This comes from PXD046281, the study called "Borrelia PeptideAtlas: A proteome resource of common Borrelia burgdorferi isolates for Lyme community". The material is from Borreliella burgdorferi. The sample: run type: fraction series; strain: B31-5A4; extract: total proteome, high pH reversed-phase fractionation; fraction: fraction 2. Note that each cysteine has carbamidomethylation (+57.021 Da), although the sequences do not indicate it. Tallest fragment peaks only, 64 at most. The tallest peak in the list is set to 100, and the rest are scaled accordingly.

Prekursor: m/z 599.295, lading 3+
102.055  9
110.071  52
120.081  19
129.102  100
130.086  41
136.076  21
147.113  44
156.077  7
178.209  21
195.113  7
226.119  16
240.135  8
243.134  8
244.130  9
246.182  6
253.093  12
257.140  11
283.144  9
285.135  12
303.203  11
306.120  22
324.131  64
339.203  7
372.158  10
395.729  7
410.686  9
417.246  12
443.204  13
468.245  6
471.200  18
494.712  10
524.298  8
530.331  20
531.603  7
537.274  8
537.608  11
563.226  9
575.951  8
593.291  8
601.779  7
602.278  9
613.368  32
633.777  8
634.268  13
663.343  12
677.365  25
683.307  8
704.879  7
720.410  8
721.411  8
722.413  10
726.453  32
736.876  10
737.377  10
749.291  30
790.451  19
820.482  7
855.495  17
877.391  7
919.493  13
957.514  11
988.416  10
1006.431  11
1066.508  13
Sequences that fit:
1) ADHFYDKEIM[Oxidation]INGVK (99%)
Modifications: oxidation on M10; Calculated monoisotopic mass: 1794.8611 Da; Matched intensity: 81%; Observed mass: 1794.863 Da; Order taken from the database: A1-D2
Peaks accounted for: y1 (147.113); y2 (246.182); y3 (303.203); y4 (417.246); y5 (530.331); y6 (677.365); y7 (790.451); y7^2 (395.729); y8 (919.493); y9^2 (524.298); y11^2 (663.343); y12^2 (736.876); y13^3 (537.274); b3 (324.131); b4 (471.200); b5 (634.268); b6 (749.291); b7 (877.391); b8 (1006.431); b10^2 (633.777); y1-H2O (129.102); y1-NH3 (130.086); y6-CH4SO (613.368); y7-CH4SO (726.453); y8-CH4SO (855.495); y12-CH4SO^2 (704.879); b3-H2O (306.120); b8-H2O (988.416); b8-H2O^2 (494.712); a4 (443.204); precursor-H2O^3 (593.291); EI internal (243.134); DK internal (244.130); DH internal (253.093); HF-CO internal (257.140); HF internal (285.135); DHFY internal (563.226); immonium E (102.055); immonium H (110.071); immonium F (120.081); immonium Y (136.076); y13^3 13C (537.608); y12^2 13C (737.377)